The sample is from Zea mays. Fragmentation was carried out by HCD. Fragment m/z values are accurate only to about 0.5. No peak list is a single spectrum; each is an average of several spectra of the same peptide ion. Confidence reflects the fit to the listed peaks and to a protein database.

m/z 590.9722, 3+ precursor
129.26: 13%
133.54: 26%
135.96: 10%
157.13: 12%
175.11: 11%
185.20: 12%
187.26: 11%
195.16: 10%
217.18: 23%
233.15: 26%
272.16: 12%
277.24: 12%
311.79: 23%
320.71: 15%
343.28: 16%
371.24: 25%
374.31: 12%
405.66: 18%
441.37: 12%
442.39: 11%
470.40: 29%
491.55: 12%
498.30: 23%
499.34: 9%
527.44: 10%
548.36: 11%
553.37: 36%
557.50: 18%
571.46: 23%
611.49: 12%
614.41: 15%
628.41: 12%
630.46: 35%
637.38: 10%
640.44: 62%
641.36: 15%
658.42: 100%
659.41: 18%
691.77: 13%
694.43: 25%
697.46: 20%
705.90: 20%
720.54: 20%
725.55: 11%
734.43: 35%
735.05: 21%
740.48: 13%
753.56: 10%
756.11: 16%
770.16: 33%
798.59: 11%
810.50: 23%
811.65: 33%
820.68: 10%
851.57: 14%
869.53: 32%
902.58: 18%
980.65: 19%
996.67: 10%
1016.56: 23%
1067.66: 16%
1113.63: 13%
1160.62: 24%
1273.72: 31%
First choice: RDVVTSPFEELHGATL
Reliability: near certain
Could also be: none found
PTMs: none | Chemical formula: C78H123N21O26 | Explained intensity: 62% | Order taken from the database: R1-D2
Peak identities: [(658.42, "b6+"), (640.44, "b6-H2O+"), (553.37, "b5-H2O+"), (630.46, "a6+"), (734.43, "b13++"), (770.16, "b14++"), (811.65, "b15-H2O++"), (869.53, "y8+"), (1273.72, "b11+"), (470.40, "b4+"), (233.15, "y2+"), (371.24, "b3+"), (1160.62, "b10+"), (571.46, "b5+"), (498.30, "y5+"), (1016.56, "y9+"), (705.90, "b12++"), (659.41, "b6+ M+1"), (902.58, "b8+"), (557.50, "y10++"), (343.28, "a3+ or y4-H2O+"), (1113.63, "y10+"), (740.48, "y7+"), (129.26, "a1+"), (611.49, "y6+"), (272.16, "b2+"), (628.41, "b11-H2O++"), (548.36, "y10-H2O++"), (725.55, "b13-H2O++"), (820.68, "b15++"), (637.38, "b11++"), (499.34, "y5+ M+1")]